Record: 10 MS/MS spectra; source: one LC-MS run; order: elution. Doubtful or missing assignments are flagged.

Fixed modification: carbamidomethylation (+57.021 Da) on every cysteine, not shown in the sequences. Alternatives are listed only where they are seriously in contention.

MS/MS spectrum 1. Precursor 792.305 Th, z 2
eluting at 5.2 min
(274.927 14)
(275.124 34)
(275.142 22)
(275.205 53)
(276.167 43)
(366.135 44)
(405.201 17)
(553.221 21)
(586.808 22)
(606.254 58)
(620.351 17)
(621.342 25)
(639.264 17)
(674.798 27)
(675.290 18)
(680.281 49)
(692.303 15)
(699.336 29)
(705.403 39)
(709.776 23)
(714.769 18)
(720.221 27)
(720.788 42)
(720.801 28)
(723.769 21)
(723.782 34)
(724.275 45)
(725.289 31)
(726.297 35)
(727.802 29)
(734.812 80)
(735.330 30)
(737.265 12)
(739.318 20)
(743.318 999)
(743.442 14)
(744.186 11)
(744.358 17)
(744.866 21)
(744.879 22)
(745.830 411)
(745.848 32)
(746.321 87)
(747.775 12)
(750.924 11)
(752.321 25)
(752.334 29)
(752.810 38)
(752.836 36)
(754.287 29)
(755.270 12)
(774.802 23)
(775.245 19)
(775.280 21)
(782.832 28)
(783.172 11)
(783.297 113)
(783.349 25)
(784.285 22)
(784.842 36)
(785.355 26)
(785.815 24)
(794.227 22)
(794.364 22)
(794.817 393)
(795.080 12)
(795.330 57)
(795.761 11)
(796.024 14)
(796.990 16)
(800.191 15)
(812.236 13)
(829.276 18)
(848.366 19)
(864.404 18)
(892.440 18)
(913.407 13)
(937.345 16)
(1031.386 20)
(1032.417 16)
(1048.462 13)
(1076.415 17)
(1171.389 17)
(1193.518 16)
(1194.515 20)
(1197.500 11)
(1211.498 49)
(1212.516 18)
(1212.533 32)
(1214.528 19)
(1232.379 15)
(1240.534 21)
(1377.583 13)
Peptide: HHYDS[Phospho]DEKSETR
P(correct): 95%
Could also be: n/a
Monoisotopic mass: 1582.6049 Da | Explained intensity: 36% | Precursor neutral mass: 1582.595 Da | Order not shown by the fragments: Y3-D4, D6-E10, T11-R12
Ions assigned:
275.124: b2+
276.167: y2+
553.221: b4+
606.254: y10-H3PO4++
674.798: y11-H3PO4++
714.769: y11-H2O++
720.221: b5+
723.782: y11++
737.265: b6-H3PO4+
743.318: parent-H3PO4++
783.297: parent-H2O++
864.404: y7+
1031.386: y8+
1048.462: y9-H3PO4+
1211.498: y10-H3PO4+

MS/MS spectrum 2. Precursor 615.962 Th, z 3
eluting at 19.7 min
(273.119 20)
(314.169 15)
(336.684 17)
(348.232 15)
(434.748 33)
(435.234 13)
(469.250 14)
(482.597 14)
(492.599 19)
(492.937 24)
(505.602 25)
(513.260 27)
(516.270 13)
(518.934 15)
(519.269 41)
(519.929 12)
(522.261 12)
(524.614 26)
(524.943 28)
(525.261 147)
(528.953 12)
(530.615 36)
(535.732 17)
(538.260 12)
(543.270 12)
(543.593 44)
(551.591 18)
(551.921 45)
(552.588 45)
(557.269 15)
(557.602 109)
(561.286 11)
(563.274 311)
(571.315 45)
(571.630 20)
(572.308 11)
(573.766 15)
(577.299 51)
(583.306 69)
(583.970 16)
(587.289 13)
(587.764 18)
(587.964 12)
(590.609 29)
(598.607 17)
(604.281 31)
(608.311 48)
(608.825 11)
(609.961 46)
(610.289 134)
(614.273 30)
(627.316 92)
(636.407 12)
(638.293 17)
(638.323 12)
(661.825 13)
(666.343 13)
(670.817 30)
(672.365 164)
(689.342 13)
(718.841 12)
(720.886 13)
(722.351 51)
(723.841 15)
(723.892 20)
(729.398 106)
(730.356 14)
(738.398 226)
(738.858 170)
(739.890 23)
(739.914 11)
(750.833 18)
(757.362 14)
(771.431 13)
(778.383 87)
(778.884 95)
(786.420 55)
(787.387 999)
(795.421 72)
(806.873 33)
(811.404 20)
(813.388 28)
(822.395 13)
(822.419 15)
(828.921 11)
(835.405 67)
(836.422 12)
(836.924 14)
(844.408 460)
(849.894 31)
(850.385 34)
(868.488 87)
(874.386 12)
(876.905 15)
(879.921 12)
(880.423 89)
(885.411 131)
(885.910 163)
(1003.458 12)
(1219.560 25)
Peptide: SANPTRPSS[Phospho]PVTSHISK
P(correct): 98%
Could also be: n/a
Monoisotopic mass: 1844.8782 Da | Explained intensity: 66% | Precursor neutral mass: 1844.864 Da | Order not shown by the fragments: T5-R6, P7-S8, S13-I15
Ions assigned:
273.119: b3+
314.169: b6++
336.684: y6++
434.748: y8++
469.250: y9-H3PO4++
525.261: y14+++
563.274: y15+++
571.315: y5+
583.306: parent-H3PO4+++
587.764: b11++
609.961: parent-H2O+++
610.289: y11++
627.316: b6+
638.293: b12++
672.365: y6+
730.356: y13-NH3++
738.398: y14-H3PO4++
738.858: y13++
771.431: y7+
778.383: y14-H2O++
778.884: y14-NH3++
787.387: y14++
795.421: y15-H3PO4++
806.873: b15++
811.404: b8+
835.405: y15-H2O++
844.408: y15++
850.385: b16++
868.488: y8+
879.921: y16++
880.423: b9-H3PO4+
1219.560: y11+

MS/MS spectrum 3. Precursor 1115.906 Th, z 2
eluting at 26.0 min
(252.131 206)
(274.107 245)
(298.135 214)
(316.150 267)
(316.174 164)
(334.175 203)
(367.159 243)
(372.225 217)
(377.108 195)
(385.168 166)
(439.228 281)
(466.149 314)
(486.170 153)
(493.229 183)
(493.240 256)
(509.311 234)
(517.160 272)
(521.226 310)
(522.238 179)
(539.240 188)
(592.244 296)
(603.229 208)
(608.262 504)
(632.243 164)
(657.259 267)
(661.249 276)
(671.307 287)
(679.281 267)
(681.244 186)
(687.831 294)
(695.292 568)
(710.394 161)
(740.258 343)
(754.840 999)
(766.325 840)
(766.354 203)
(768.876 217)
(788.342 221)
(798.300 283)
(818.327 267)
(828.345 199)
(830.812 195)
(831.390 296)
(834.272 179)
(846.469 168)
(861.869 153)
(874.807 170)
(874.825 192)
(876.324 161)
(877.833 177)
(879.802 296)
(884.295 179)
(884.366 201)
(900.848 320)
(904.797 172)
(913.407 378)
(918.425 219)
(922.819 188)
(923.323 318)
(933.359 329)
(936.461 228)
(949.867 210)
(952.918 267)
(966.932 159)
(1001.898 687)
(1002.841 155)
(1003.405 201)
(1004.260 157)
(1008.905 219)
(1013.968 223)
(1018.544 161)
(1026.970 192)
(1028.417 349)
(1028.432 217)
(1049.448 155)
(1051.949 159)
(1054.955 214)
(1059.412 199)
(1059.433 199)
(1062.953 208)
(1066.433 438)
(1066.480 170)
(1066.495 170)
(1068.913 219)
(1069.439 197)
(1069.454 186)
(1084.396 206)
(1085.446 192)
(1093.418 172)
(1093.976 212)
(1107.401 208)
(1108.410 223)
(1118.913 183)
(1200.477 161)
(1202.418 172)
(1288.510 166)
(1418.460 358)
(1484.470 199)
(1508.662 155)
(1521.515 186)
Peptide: ESVASM[Oxidation]GADS[Phospho]GDDFASDGSSSR
P(correct): 75%
Could also be: ESVAS[Phospho]M[Oxidation]GADSGDDFASDGSSSR - 15%
Localization is not certain.
Precursor neutral mass: 2229.797 Da
Ions assigned, taking the likeliest candidate:
298.135: b3-H2O+
316.150: b3+
493.240: y5+
608.262: y6+
695.292: y7+
766.325: y8+
913.407: y9+
922.819: y18++
923.323: y18++ isotope
933.359: b10-H3PO4+
1028.432: y10+
1107.401: parent-NH3++
1200.477: y12+

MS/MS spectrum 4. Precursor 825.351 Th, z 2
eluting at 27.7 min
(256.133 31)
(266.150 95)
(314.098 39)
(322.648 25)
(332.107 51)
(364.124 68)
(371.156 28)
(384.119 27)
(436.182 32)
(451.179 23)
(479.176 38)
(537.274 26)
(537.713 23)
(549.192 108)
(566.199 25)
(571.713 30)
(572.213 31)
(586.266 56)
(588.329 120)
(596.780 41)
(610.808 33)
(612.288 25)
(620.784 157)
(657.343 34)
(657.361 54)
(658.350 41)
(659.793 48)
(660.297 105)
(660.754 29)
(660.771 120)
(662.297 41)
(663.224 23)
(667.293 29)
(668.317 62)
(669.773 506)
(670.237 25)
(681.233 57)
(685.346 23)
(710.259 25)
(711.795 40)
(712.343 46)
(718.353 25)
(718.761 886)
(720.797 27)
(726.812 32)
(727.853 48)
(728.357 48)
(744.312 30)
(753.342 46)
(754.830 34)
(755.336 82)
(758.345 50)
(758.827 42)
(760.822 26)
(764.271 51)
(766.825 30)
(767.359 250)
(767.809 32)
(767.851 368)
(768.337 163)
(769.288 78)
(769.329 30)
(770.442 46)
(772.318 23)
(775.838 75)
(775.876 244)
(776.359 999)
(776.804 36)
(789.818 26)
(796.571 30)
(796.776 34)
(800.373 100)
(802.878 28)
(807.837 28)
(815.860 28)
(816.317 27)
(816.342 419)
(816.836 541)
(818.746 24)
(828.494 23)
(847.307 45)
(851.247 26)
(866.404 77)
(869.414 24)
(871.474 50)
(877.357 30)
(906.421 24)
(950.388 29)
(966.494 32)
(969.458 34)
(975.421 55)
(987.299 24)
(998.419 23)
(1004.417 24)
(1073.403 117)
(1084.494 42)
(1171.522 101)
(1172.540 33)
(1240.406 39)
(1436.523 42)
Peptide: ESDFSDTLS[Phospho]PSKEK
P(correct): 99%
Could also be: n/a
Monoisotopic mass: 1648.6869 Da | Explained intensity: 37% | Precursor neutral mass: 1648.687 Da | Order not shown by the fragments: S2-D3, T7-L8, P10-K14
Ions assigned:
314.098: b3-H2O+
332.107: b3+
451.179: a4+
479.176: b4+
537.274: y10-H3PO4++
566.199: b5+
586.266: y10++
588.329: y5+
610.808: y11-H3PO4++
657.361: y6-H3PO4+
659.793: y11++
663.224: b6-H2O+
668.317: y12-H3PO4++
681.233: b6+
755.336: y6+
760.822: y13++
764.271: b7-H2O+
770.442: y7-H3PO4+
776.359: parent-H3PO4++
816.342: parent-H2O++
816.836: parent-NH3++
871.474: y8-H3PO4+
877.357: b8-H2O+
969.458: y8+
1084.494: y9+
1171.522: y10+

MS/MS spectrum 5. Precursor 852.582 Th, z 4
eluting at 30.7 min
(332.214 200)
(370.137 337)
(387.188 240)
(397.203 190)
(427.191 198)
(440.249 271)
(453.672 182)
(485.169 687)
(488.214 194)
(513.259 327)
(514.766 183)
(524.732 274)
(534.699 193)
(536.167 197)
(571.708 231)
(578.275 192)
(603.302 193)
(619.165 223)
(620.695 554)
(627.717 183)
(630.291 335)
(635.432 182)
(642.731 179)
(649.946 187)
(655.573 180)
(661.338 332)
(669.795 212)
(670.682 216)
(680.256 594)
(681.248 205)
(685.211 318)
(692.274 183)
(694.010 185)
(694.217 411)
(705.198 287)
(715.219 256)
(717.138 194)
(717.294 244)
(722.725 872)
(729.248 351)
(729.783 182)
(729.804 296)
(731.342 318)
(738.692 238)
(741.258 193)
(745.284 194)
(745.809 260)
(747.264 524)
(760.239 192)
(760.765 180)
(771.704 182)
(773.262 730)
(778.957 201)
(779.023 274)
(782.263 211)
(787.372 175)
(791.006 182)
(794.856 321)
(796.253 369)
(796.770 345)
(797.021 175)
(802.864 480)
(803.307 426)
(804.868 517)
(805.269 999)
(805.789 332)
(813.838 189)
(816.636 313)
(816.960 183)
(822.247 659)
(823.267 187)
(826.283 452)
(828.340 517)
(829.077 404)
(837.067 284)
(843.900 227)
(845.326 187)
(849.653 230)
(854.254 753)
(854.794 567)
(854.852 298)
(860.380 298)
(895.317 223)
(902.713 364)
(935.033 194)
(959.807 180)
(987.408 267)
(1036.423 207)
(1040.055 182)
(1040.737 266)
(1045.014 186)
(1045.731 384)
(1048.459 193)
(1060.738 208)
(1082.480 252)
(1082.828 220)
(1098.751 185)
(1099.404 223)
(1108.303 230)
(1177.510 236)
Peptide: LCEDSTSSRPCS[Phospho]WHMGQMESTETSSSGHR
P(correct): 45%
Could also be: LCEDS[Phospho]TSSRPCSWHMGQMESTETSSSGHR - 15%; LCEDSTSS[Phospho]RPCSWHMGQMESTETSSSGHR - 10%; LCEDSTS[Phospho]SRPCSWHMGQMESTETSSSGHR - 10%
Localization is not certain.
Precursor neutral mass: 3406.299 Da
Ions assigned, taking the likeliest candidate:
524.732: y10++
630.291: y6+
649.946: y17+++
731.342: y7+
860.380: y8+
935.033: y24+++
1036.423: b9+
1048.459: y10+
1098.751: y28+++
1177.510: y11+

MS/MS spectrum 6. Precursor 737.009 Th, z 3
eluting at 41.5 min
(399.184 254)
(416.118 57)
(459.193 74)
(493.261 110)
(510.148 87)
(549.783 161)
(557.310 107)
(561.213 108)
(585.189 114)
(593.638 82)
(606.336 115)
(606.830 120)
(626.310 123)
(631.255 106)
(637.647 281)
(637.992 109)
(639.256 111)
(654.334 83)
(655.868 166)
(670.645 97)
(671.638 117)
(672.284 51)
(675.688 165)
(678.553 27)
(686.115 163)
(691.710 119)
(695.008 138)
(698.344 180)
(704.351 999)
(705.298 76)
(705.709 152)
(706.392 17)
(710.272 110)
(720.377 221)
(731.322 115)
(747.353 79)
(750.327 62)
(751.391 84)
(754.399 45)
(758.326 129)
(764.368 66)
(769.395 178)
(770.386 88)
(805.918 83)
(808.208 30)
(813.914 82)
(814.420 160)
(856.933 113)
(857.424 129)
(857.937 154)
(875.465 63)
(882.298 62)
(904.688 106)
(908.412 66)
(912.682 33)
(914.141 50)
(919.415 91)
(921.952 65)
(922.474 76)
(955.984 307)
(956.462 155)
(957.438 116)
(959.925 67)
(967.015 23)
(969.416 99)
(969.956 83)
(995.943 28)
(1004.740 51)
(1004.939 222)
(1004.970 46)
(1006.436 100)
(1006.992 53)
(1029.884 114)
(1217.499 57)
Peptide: SLS[Phospho]ESWEVINSKPDERPR
P(correct): 50%
Could also be: S[Phospho]LSESWEVINSKPDERPR - 35%
Localization is not certain.
Precursor neutral mass: 2208.005 Da
Ions assigned, taking the likeliest candidate:
399.184: b4-H3PO4+
549.783: y9++
557.310: y4+
606.336: y10++
654.334: y5-H2O+
655.868: y11++
704.351: parent-H3PO4+++
720.377: y12++
751.391: y6-H2O+
769.395: y6+
856.933: y14++
955.984: y16-H3PO4++
995.943: y16-H2O++
1004.970: y16++

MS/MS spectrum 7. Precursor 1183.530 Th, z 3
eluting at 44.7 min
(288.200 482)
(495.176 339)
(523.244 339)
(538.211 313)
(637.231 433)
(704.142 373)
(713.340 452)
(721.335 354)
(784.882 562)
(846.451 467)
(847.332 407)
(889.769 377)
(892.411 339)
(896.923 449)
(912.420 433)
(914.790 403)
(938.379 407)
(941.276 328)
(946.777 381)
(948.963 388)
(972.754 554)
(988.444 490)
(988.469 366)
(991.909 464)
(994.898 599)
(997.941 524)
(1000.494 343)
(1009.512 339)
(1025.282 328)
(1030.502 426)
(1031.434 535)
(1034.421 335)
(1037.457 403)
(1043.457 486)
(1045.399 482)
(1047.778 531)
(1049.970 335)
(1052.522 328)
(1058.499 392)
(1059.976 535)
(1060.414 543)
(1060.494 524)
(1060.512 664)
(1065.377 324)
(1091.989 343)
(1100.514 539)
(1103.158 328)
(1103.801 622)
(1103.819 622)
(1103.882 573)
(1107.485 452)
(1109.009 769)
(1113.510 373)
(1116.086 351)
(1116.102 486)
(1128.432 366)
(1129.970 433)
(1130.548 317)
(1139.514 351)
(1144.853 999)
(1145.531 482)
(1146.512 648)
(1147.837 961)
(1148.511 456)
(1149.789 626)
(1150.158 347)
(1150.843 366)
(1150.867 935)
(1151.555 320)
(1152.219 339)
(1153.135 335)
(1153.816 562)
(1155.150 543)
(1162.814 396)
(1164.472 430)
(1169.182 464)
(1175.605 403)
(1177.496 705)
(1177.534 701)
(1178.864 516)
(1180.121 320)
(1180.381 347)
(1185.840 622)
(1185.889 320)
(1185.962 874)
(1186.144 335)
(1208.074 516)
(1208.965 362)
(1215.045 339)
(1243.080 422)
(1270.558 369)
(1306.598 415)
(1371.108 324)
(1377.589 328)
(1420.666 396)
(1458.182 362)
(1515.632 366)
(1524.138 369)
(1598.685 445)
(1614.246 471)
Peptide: LQLGTS[Phospho]QEGQGQTASHGELLTPVAGGPAAGCCCR
P(correct): 30%
Could also be: LQLGT[Phospho]SQEGQGQTASHGELLTPVAGGPAAGCCCR - 25%
Localization is not certain.
Precursor neutral mass: 3547.568 Da
Ions assigned, taking the likeliest candidate:
495.176: y3+
1009.512: b20-H3PO4++
1049.970: b20-NH3++
1058.499: b20++
1100.514: b21-NH3++
1109.009: b21++
1148.511: b22-H2O++
1150.867: parent-H3PO4+++
1177.534: parent-H2O+++
1306.598: y26++
1371.108: y27++
1598.685: b32-H2O++

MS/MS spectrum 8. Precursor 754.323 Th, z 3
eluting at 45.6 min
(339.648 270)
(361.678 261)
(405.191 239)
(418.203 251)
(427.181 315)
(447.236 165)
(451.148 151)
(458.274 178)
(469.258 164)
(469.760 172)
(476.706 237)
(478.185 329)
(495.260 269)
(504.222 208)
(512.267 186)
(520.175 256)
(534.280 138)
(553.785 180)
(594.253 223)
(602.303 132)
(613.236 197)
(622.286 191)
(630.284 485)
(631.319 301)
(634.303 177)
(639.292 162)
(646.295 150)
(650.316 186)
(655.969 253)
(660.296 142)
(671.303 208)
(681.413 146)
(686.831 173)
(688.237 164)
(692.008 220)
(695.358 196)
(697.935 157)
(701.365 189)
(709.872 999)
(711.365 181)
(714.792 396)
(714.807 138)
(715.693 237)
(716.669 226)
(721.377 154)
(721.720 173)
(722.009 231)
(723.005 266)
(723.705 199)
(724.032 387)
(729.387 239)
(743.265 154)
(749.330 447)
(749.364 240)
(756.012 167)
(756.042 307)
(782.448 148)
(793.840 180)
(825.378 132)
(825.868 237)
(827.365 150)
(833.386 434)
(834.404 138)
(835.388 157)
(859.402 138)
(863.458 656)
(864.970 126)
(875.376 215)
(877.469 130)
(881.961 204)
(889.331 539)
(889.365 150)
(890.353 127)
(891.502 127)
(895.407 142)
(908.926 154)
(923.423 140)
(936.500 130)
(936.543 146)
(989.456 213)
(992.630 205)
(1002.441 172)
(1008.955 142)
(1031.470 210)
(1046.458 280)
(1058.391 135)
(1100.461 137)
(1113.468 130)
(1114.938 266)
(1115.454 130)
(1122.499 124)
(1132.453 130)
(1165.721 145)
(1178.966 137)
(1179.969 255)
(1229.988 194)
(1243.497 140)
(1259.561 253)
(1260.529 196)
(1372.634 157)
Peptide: GHPDLQGQPAEEIFES[Phospho]VGDR
P(correct): 90%
Could also be: n/a
Monoisotopic mass: 2259.9798 Da | Explained intensity: 15% | Precursor neutral mass: 2259.947 Da | Order not shown by the fragments: G1-Q8, P9-A10, F14-E15, S16-R20
Ions assigned:
613.236: y5+
630.284: b12++
686.831: b13++
714.807: y12++
833.386: b8+
859.402: b16-H3PO4++
889.331: y7+
908.926: b17-H3PO4++
1002.441: y8+
1113.468: y9-H2O+
1243.497: y10-NH3+
1259.561: b12+
1260.529: y10+
1372.634: b13+

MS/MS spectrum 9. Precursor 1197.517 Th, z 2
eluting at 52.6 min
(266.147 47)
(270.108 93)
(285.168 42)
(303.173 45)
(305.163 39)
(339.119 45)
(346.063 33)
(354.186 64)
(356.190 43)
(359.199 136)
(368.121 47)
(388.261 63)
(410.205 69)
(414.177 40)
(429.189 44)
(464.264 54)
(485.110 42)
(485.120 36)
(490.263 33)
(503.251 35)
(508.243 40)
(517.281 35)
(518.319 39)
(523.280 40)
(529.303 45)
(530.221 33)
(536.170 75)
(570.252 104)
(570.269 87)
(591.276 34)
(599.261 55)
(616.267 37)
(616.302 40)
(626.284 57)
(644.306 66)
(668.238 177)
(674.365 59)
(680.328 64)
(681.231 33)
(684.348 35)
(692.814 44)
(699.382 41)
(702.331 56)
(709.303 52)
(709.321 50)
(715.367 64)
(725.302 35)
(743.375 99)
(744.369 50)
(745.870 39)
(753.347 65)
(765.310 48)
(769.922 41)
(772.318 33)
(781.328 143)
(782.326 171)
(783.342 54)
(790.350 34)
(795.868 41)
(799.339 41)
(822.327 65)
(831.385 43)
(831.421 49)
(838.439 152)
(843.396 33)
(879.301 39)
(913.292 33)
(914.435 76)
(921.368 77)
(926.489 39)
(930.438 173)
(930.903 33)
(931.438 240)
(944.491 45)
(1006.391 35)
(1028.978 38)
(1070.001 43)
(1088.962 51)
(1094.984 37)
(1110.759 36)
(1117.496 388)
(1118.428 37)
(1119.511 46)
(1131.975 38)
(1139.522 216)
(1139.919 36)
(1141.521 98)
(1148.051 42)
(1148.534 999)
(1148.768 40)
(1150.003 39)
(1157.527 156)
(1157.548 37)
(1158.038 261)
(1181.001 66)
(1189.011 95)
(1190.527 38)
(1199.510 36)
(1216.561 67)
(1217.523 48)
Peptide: RQS[Phospho]TDLPTGWEEAYTFEGAR
P(correct): 80%
Could also be: RQST[Phospho]DLPTGWEEAYTFEGAR - 10%
Localization is not certain.
Precursor neutral mass: 2393.019 Da
Ions assigned, taking the likeliest candidate:
285.168: b2+
303.173: y3+
354.186: b3-H3PO4+
570.269: b5-H3PO4+
668.238: b5+
680.328: y6+
781.328: b6+
843.396: y7+
914.435: y8+
1148.534: parent-H3PO4++
1189.011: parent-NH3++

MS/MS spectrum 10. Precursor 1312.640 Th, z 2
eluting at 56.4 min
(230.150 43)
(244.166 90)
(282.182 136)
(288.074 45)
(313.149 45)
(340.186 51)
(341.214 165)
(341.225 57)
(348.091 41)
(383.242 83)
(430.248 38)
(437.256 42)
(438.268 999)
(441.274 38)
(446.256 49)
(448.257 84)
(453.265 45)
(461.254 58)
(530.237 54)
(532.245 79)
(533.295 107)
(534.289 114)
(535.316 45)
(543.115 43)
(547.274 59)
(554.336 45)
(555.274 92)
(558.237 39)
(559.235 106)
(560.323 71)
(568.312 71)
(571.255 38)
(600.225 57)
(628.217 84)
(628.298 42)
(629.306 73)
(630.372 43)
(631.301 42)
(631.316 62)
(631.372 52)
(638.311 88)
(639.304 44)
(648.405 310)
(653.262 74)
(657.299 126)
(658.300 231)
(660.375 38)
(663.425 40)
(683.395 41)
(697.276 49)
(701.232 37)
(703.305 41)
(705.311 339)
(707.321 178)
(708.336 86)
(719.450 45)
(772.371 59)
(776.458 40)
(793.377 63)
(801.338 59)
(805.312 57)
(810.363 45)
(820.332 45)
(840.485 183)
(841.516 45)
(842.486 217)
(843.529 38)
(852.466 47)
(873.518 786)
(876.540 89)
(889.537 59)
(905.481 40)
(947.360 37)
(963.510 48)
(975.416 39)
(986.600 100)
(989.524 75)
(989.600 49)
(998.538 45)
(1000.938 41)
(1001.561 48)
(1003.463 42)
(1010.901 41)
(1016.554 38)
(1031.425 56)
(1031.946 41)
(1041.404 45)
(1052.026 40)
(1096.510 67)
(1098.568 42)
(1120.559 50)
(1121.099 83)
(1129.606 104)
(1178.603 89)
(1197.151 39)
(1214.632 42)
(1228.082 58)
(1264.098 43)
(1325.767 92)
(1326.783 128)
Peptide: GIPLATGDT[Phospho]S[Phospho]PEPELLPGAPLPPPK
P(correct): 55%
Could also be: GIPLAT[Phospho]GDTS[Phospho]PEPELLPGAPLPPPK - 30%
Localization is not certain.
Precursor neutral mass: 2623.265 Da
Ions assigned, taking the likeliest candidate:
244.166: y2+
282.182: int. PLA
340.186: int. PEL
341.214: y3+
438.268: y4+
453.265: int. PELL
535.316: b6-H2O+
555.274: int. PLATGD
631.372: y6-NH3+
648.405: y6+
719.450: y7+
776.458: y8+
873.518: y9+
975.416: b10-H3PO4+
986.600: y10+
1178.603: y23-H3PO4++
1325.767: y13+

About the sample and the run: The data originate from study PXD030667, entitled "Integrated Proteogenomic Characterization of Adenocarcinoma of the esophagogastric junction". The specimen is from Homo sapiens. The sample was digested using trypsin. Instrument used: autoflex.